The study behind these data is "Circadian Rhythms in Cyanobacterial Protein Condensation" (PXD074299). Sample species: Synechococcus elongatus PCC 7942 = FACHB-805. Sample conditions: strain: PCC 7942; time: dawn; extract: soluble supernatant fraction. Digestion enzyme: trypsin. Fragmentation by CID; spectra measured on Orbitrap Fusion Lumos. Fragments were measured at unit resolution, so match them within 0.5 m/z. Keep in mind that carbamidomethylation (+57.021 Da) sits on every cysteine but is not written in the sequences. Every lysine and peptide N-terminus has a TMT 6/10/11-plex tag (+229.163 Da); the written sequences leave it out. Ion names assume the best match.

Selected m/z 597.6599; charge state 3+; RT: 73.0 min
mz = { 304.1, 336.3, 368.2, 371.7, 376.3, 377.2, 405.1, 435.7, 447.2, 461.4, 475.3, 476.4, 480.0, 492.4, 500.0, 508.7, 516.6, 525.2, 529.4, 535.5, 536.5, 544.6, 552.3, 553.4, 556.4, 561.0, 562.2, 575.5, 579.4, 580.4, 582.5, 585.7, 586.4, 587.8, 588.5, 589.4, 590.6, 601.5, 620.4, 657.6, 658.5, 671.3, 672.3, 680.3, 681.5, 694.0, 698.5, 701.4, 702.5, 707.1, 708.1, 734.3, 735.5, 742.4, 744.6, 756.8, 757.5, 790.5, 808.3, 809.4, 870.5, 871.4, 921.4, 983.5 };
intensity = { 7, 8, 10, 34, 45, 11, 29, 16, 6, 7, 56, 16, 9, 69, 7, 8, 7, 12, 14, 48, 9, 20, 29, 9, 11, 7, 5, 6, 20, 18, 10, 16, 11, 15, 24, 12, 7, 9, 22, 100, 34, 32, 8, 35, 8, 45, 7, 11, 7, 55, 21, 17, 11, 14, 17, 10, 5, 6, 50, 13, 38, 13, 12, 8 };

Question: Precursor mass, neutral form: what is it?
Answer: Subtract 1.00728 from the m/z and multiply the result by 3: 1789.958 Da.

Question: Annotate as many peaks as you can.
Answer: 304.1 -> y2 +ER, 405.1 -> y3 +T, 552.3 -> y4 +F, 680.3 -> y5 +Q, 808.3 -> y6 +Q, 921.4 -> y7 +L, 461.4 -> y7++, 525.2 -> y8++ +Q, 561.0 -> y9++ +A, 671.3 -> b5, 742.4 -> b6 +A, 870.5 -> b7 +Q, 435.7 -> b7++, 983.5 -> b8 +L, 492.4 -> b8++, 556.4 -> b9++ +Q, 620.4 -> b10++ +Q, 694.0 -> b11++ +F, 744.6 -> b12++ +T, 553.4 -> y4 M+1, 672.3 -> b5 M+1, 681.5 -> y5 M+1, 809.4 -> y6 M+1, 871.4 -> b7 M+1

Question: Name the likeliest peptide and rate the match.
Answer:
- AGLEAAQLQQFTER (confidence 0.99)

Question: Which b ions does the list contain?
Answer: b5, b6, b7, b8, b9, b10, b11 and b12.

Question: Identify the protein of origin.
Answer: Chaperone protein ClpB 1 (clpB1, P53533), residues 55 to 68; the same sequence is also encoded elsewhere (other genes: 1).

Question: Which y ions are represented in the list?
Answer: y2, y3, y4, y5, y6, y7, y8 and y9.

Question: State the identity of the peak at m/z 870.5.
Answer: The peak at m/z 870.5 belongs to b7, i.e. the first 7 residues (AGLEAAQ), charge 1+.